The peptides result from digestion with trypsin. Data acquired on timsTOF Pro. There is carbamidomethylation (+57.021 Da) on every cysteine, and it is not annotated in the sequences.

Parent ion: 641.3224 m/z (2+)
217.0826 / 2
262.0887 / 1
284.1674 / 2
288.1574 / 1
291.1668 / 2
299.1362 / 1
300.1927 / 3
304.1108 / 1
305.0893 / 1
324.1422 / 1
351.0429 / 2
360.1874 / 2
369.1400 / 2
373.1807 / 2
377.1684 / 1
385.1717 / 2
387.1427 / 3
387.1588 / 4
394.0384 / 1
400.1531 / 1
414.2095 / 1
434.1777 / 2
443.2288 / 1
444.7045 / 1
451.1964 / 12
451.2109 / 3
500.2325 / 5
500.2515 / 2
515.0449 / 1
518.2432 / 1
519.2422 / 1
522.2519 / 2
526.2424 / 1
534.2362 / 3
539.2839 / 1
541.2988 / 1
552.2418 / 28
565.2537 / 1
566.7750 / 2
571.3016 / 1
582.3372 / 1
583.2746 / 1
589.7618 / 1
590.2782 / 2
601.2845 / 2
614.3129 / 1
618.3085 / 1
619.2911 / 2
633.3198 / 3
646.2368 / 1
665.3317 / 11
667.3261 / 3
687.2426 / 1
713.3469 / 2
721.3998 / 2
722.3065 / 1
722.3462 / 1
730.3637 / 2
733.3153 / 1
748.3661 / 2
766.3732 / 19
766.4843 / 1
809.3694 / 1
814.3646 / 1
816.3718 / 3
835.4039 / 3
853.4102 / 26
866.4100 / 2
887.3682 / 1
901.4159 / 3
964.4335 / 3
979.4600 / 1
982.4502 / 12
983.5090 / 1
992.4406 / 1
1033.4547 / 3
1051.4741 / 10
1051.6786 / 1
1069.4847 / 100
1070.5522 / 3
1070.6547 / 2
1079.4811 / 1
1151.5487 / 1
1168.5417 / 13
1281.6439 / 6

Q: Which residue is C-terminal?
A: It is lysine (K).

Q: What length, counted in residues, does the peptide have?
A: A total of 12 residues.

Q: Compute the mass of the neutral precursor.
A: 1280.630 Da [(m/z − 1.00728) × 2].

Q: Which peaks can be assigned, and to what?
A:
mz,ion
291.1668,y3 +GSK
451.1964,y4 +C
552.2418,y5 +T
665.3317,y6 +I
766.3732,y7 +T
853.4102,y8 +S
982.4502,y9 +E
1069.4847,y10 +S
1168.5417,y11 +V
300.1927,b3 +IVS
434.1777,y4-NH3
534.2362,y5-H2O
748.3661,y7-H2O
835.4039,y8-H2O
964.4335,y9-H2O
1051.4741,y10-H2O
526.2424,y10-H2O 2+
1281.6439,p
217.0826,internal SE
305.0893,internal CGS

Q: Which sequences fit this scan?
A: IVSESTITCGSK
Confidence in the match: high
Not ruled out: -

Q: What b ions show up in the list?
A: b3.

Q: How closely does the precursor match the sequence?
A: Calculated m/z: 641.3214; error: +1.6 ppm.